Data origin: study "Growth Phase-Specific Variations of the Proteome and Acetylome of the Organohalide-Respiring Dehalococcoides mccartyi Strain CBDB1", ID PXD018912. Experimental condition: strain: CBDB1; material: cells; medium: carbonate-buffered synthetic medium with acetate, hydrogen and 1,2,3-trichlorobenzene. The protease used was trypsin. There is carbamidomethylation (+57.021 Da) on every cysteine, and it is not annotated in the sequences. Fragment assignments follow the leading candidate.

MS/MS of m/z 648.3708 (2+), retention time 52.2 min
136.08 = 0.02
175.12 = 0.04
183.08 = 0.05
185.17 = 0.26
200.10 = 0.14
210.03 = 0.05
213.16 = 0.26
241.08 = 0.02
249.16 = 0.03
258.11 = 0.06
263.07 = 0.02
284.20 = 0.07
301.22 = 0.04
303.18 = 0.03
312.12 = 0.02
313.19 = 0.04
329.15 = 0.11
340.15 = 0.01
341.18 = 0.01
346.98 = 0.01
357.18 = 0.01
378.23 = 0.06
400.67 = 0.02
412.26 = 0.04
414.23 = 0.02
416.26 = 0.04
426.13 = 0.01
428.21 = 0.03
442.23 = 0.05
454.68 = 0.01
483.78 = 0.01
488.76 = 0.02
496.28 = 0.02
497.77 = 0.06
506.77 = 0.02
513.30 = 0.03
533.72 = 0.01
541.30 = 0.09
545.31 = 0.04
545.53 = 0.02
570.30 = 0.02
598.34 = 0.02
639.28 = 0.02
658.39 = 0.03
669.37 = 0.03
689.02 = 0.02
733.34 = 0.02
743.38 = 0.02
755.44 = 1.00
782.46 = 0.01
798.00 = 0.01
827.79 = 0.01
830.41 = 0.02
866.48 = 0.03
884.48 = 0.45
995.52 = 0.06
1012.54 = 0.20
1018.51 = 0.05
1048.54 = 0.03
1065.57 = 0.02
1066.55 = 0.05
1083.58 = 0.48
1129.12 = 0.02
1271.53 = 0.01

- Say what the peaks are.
  755.44 (y6); 1083.58 (y9); 884.48 (y7); 185.17 (a2); 213.16 (b2); 1012.54 (y8); 200.10 (int. AQ); 329.15 (int. AQE); 541.30 (b5); 284.20 (b3); 497.77 (y8-H2O 2+); 258.11 (int. QE); 995.52 (y8-NH3); 378.23 (y6 2+); 442.23 (int. LAQE); 1066.55 (y9-NH3); 416.26 (y3); 412.26 (b4); 313.19 (int. LAQ); 545.31 (y4); 175.12 (y1); 658.39 (y5); 303.18 (y2); 513.30 (a5); 866.48 (y7-H2O); 506.77 (y8 2+); 1065.57 (y9-H2O)

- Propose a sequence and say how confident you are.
  VLAQEPIELQR [0.99]

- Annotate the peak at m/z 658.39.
  Assignment for m/z 658.39: y5, i.e. the last 5 residues (IELQR), charge 1+.

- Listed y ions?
  y1, y2, y3, y4, y5, y6, y7, y8 and y9.

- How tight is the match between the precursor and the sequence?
  Theory gives m/z 648.3695; the error is then +2.0 ppm.

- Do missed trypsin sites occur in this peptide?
  Zero missed sites.